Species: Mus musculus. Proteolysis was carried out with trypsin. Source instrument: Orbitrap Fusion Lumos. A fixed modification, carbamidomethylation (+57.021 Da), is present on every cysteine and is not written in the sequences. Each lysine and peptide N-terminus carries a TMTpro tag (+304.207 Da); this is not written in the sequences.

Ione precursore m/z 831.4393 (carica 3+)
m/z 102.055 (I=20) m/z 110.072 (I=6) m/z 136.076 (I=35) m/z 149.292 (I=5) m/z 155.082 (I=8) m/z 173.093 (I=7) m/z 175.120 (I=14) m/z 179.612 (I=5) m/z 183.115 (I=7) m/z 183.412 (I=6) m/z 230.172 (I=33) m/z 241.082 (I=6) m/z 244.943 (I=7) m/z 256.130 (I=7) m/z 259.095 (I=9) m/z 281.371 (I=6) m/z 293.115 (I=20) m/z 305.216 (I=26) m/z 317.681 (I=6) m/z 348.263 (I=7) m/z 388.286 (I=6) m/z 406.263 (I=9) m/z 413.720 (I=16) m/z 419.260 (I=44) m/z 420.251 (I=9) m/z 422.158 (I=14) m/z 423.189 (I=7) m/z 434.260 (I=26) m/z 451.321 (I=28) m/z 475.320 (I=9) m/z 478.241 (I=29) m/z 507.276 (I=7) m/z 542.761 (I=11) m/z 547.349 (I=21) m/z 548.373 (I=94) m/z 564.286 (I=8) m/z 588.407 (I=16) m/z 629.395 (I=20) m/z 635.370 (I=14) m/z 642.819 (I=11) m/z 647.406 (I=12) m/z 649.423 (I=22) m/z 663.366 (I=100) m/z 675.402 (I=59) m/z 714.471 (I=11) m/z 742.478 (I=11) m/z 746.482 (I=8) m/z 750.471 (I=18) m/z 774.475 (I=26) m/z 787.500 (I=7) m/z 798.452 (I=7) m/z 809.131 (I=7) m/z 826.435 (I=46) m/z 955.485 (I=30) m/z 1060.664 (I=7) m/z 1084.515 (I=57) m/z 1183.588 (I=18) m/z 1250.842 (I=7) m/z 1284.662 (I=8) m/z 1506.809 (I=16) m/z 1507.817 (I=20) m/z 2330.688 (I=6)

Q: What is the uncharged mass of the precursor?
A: With 1.00728 as the proton mass, (m/z − 1.00728) × 3 = 2491.296 Da.

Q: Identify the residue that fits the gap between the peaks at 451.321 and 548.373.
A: The two peaks differ by 97.052; this matches proline (P), residue mass 97.053.

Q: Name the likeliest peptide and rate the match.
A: SDGVYEEVTATASQTTPK [99%]

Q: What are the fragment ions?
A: {"102.055": "E immonium", "136.076": "Y immonium", "155.082": "TA-H2O internal", "173.093": "TA internal", "241.082": "EE-H2O internal", "259.095": "EE internal", "293.115": "YE internal", "305.216": "tag ion", "422.158": "YEE internal", "451.321": "y1", "507.276": "b2", "548.373": "y2", "635.370": "a4", "649.423": "y3", "663.366": "b4", "750.471": "y4", "826.435": "b5", "1084.515": "b7", "1183.588": "b8"}

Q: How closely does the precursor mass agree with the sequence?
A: Error in ppm: +0.9 (calculated m/z 831.4386).

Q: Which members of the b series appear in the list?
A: b2, b4, b5, b7 and b8.

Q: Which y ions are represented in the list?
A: y1, y2, y3 and y4.